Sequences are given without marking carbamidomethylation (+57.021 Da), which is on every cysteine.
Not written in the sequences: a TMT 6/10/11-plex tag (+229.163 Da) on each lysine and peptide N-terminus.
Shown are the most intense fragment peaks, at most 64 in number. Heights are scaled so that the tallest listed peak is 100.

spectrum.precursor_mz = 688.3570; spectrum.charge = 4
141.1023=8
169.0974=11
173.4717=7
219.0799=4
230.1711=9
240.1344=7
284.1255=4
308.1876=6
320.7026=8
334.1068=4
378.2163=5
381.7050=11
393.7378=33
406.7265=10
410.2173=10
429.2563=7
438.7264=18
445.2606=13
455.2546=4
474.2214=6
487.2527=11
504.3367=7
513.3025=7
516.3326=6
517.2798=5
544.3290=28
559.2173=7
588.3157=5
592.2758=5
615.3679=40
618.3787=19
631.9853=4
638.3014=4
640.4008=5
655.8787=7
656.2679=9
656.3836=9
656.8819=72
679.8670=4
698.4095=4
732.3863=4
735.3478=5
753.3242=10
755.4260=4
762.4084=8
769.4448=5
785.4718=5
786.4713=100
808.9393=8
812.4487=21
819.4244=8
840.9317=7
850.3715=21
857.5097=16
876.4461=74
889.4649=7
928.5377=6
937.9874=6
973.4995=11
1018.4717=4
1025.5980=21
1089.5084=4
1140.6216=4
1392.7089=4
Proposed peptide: GSAVAM(+15.99)GGPPPPQAM(+15.99)DPAAPANKQ 0.99
Mods: oxidation on M6 and oxidation on M15; Molecular formula: C112[13C]8H194N30[15N]2O37S2; Precursor error: +2.0 ppm; Explained intensity: 69%; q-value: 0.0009; Stretches of unproven order: G1-A3, P11-Q13, A14-M15, P20-A21, K23-Q24
Labelled peaks: [(141.1023, "internal-PA-CO"), (169.0974, "internal-PA"), (219.0799, "internal-AM(+15.99)"), (230.1711, "whole tag"), (240.1344, "internal-PAA"), (284.1255, "internal-DPA"), (334.1068, "internal-AM(+15.99)D"), (393.7378, "y5++"), (429.2563, "y6++"), (445.2606, "b3"), (504.3367, "y2"), (513.3025, "y8++"), (516.3326, "a4"), (517.2798, "internal-PPPPQ"), (544.3290, "b4"), (559.2173, "internal-PQAM(+15.99)D"), (588.3157, "internal-PPPPQA"), (615.3679, "b5"), (618.3787, "y3"), (638.3014, "internal-PPPQAM(+15.99)"), (640.4008, "internal-PANK"), (656.2679, "internal-PPQAM(+15.99)D"), (698.4095, "b6-CH4SO"), (755.4260, "b7-CH4SO"), (762.4084, "b6"), (769.4448, "y5-NH3"), (786.4713, "y5"), (808.9393, "y14-CH4SO++"), (812.4487, "b8-CH4SO"), (819.4244, "b7"), (840.9317, "y14++"), (857.5097, "y6"), (876.4461, "b8"), (889.4649, "y15++"), (928.5377, "y7"), (937.9874, "y16++"), (973.4995, "b9"), (1025.5980, "y8"), (1140.6216, "y9"), (1392.7089, "b13")]

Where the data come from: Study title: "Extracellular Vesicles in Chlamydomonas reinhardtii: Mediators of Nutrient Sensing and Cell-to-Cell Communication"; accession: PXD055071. Taxon: Chlamydomonas reinhardtii. The digest was prepared with trypsin. Fragmentation: HCD; instrument: Orbitrap Fusion.